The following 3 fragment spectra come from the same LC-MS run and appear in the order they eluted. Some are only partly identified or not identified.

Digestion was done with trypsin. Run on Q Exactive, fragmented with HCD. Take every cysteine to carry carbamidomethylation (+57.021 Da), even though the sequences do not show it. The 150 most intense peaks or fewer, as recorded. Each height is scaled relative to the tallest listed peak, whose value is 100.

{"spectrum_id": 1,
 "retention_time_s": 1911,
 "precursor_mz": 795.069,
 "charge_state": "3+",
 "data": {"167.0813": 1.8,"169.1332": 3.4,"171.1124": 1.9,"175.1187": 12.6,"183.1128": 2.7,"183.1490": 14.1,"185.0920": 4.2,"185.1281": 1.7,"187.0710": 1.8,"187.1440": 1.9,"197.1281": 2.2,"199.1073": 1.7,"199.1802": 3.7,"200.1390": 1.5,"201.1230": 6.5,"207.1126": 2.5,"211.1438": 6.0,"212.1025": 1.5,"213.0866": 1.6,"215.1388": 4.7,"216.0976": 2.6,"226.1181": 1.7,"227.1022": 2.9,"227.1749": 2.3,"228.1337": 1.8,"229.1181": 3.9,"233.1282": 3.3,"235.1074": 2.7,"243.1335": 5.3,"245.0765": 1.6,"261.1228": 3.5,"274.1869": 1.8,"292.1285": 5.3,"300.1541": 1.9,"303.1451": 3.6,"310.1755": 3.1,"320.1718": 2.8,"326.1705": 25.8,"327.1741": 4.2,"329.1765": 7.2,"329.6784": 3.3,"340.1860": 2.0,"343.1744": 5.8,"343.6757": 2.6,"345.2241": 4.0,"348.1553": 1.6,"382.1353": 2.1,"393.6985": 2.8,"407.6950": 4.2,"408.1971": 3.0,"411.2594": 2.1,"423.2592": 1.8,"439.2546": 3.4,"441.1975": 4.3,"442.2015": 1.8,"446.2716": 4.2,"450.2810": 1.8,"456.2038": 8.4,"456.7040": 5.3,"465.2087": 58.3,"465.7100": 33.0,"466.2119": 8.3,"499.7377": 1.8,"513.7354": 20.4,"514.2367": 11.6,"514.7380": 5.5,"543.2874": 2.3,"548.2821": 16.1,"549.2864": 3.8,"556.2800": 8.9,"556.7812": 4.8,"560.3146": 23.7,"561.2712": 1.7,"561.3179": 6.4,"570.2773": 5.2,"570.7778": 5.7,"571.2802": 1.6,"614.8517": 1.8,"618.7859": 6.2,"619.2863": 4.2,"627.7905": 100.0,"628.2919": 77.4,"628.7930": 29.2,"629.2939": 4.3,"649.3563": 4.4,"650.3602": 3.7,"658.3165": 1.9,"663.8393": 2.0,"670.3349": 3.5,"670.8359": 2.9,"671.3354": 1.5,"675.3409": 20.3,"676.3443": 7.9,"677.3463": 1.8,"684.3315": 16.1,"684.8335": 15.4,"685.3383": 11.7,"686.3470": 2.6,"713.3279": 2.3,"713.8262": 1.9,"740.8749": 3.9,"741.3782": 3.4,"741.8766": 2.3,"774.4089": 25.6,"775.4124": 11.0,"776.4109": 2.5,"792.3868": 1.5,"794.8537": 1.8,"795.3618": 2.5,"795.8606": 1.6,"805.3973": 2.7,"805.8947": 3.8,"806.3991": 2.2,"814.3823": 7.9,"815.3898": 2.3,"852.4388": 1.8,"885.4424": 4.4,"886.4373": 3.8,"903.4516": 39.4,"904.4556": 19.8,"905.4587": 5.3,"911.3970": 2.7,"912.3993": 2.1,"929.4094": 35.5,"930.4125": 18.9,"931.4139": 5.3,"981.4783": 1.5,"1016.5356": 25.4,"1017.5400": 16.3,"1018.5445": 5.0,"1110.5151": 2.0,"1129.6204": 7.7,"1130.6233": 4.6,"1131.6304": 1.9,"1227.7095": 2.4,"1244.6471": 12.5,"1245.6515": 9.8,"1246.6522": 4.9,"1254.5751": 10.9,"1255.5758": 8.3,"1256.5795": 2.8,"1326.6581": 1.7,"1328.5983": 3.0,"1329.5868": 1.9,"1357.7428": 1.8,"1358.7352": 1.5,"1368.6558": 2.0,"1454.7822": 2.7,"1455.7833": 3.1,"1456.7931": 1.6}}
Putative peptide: not identified
Precursor neutral mass: 2382.185 Da

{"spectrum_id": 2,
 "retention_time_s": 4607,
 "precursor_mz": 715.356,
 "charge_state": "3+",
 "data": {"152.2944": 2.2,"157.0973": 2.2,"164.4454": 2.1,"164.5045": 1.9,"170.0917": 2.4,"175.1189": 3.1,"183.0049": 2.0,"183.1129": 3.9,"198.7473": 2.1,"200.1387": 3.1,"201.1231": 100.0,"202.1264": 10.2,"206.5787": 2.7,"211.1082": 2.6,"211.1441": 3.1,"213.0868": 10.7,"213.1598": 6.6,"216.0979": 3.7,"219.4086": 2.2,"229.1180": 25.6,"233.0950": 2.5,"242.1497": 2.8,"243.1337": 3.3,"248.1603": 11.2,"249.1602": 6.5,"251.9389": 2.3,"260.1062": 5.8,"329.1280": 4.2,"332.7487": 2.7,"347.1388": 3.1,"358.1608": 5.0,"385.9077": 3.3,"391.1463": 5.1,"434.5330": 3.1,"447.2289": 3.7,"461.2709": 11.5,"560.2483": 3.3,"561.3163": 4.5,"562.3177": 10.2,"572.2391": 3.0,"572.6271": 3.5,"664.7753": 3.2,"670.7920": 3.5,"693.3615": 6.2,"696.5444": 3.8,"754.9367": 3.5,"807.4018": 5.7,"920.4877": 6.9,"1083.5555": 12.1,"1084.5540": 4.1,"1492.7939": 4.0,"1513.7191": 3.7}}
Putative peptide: DLETMMQLVYLNMTNVTK [99%]
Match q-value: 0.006
Precursor neutral mass: 2143.046 Da
Explained peaks: 201.1231 [a_2], 229.1180 [b_2], 1083.5555 [y_9], 461.2709 [y_4], 248.1603 [y_2], 562.3177 [y_5], 202.1264 [a_2 M+1], 920.4877 [y_8], 213.1598 [internal LV], 693.3615 [y_6], 260.1062 [internal MQ], 807.4018 [y_7], 391.1463 [internal MMQ], 358.1608 [b_3], 329.1280 [internal NMT-H2O], 1084.5540 [y_9 M+1], 216.0979 [internal TN], 243.1337 [internal LE], 347.1388 [internal NMT], 572.2391 [b_5-H2O], 242.1497 [internal QL], 211.1082 [b_2-H2O], 233.0950 [internal TM]

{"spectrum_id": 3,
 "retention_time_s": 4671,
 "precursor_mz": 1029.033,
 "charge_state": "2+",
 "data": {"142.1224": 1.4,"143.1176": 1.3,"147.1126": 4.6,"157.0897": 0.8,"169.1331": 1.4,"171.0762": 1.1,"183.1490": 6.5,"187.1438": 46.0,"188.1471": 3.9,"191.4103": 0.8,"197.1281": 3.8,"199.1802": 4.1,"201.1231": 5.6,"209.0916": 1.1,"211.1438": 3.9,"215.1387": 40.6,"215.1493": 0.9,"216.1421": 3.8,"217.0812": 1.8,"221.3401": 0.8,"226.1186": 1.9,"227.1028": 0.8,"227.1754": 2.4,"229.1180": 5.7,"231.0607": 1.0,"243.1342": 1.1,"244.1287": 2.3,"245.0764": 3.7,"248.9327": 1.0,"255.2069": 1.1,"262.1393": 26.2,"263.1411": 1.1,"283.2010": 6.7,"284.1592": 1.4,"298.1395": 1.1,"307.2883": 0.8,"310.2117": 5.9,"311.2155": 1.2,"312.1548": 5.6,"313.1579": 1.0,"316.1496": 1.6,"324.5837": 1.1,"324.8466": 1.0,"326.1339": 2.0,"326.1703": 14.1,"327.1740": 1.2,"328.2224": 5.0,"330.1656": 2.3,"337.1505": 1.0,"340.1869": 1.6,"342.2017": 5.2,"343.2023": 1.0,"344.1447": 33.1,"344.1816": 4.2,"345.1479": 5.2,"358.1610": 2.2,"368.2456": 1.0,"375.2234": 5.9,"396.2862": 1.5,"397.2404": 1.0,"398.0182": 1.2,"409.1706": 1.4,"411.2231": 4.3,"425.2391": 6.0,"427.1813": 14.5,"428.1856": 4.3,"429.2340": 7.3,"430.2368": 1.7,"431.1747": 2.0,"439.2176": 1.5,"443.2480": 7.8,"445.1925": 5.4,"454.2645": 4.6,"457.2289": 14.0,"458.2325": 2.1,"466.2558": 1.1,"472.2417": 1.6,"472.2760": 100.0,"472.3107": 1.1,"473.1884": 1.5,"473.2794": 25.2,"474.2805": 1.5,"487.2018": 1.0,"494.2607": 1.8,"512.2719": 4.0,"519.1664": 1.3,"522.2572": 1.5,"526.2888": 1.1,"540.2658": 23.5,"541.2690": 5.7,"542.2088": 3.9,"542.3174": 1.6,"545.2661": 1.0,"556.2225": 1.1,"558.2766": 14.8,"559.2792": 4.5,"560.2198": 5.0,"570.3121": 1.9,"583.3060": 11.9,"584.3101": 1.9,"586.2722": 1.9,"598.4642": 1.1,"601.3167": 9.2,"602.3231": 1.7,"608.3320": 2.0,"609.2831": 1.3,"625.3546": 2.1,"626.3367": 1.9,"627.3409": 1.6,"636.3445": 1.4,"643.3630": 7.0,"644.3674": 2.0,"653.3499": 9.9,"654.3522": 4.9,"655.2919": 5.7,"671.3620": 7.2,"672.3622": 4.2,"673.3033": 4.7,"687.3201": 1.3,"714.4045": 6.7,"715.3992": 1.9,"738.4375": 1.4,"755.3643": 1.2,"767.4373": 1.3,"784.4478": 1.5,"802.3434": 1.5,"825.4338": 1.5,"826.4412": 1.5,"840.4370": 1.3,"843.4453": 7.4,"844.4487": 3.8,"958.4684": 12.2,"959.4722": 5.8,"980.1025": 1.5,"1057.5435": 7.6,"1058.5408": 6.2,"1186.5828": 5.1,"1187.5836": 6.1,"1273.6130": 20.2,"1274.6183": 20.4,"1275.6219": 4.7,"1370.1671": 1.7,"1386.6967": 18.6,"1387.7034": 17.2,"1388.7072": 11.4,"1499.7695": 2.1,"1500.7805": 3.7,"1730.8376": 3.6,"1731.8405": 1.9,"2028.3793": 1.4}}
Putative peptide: unassigned
Precursor neutral mass: 2056.051 Da